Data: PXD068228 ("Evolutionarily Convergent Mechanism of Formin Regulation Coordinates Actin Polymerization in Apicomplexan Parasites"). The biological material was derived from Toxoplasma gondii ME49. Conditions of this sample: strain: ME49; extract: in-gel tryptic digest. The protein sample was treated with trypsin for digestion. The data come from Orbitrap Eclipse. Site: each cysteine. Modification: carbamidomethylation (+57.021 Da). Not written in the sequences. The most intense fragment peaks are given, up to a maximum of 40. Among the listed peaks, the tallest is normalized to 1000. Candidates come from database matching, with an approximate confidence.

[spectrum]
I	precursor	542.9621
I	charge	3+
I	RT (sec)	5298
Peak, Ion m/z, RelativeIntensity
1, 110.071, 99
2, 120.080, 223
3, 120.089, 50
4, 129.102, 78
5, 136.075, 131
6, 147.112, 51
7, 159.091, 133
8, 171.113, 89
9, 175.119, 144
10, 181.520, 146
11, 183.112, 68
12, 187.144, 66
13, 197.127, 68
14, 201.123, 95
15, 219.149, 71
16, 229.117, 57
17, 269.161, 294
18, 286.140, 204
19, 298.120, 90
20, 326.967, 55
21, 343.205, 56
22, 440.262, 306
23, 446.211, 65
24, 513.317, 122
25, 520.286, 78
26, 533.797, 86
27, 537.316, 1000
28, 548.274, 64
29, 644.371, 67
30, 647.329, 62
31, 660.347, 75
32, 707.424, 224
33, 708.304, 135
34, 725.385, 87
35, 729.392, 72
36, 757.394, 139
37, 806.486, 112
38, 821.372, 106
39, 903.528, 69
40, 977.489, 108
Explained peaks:
m/z 175.119: y1
m/z 343.205: y3
m/z 440.262: y4
m/z 537.316: y5
m/z 269.161: y5 2+
m/z 707.424: y7
m/z 806.486: y8
m/z 446.211: b4
m/z 708.304: b6
m/z 821.372: b7
m/z 977.489: b9
m/z 520.286: y5-NH3
m/z 197.127: b2-CH4SO
m/z 757.394: b7-CH4SO
m/z 171.113: int. LG
m/z 201.123: int. DL-CO
m/z 229.117: int. DL
m/z 120.080: F immonium
Proposed peptide: M[Oxidation]LGQFDLVGIPPAPR [0.99]
Mods: oxidation on M1
Molecular formula: C74H119N19O20S
Backbone bonds with an ion: 9 of 14
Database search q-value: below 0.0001
Source protein: Heat shock protein (TGME49_251780, A0A125YYP6)
Protein positions: 553-567
Organism: Toxoplasma gondii
Order not fixed by the main ion series: M1-Q4, F5-D6, A13-P14